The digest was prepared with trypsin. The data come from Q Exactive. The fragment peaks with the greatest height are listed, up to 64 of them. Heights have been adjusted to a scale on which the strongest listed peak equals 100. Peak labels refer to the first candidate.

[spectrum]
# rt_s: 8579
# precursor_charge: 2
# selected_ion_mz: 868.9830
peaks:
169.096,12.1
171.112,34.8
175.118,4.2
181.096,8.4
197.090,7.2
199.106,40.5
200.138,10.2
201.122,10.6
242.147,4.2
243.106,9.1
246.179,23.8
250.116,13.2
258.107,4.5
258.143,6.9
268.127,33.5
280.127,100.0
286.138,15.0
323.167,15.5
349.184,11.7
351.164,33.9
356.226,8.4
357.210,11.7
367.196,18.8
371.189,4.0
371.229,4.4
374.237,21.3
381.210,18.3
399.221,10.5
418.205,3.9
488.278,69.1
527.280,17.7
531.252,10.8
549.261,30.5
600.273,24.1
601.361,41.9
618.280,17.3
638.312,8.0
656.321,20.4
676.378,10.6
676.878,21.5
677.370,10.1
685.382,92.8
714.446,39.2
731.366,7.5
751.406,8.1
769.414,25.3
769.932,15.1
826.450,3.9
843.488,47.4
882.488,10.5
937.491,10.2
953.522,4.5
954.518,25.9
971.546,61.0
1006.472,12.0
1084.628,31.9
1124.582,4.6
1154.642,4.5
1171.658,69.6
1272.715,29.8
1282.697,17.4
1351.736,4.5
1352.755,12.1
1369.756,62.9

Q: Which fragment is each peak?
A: 246.18 = y2 +VK, 374.24 = y3 +Q, 488.28 = y4 +N, 601.36 = y5 +L, 714.45 = y6 +L, 843.49 = y7 +E, 971.55 = y8 +Q, 1084.63 = y9 +L, 1171.66 = y10 +S, 1272.72 = y11 +T, 1369.76 = y12 +P, 685.38 = y12^2, 356.23 = y3-H2O, 357.21 = y3-NH3, 954.52 = y8-NH3, 1154.64 = y10-NH3, 1351.74 = y12-H2O, 676.38 = y12-H2O^2, 280.13 = b3-NH3, 351.16 = b4-NH3, 549.26 = b6-NH3, 1006.47 = b10-NH3, 169.10 = int. AP, 171.11 = int. PT-CO, 181.10 = int. PT-H2O, 199.11 = int. PT, 201.12 = int. SL, 242.15 = int. LQ, 243.11 = int. NQ, 258.11 = int. QE, 268.13 = int. PTS-H2O, 286.14 = int. PTS, 367.20 = int. PAPT, 371.19 = int. LQE, 399.22 = int. PTSL, 527.28 = int. PTSLQ, 656.32 = int. PTSLQE

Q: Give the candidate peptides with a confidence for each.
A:
  QAPAPTSLQELLNQVK (prob. 0.99)

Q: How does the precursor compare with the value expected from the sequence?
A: From the calculated m/z, 868.9807, an error of +2.6 ppm follows.

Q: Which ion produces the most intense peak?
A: The ion b3-NH3 gives the peak at m/z 280.127; it corresponds to the first 3 residues (QAP), charge 1+ after loss of ammonia.

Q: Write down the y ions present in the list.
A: y2, y3, y4, y5, y6, y7, y8, y9, y10, y11 and y12.

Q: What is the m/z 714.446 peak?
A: Assignment for m/z 714.446: y6, i.e. the last 6 residues (LLNQVK), charge 1+.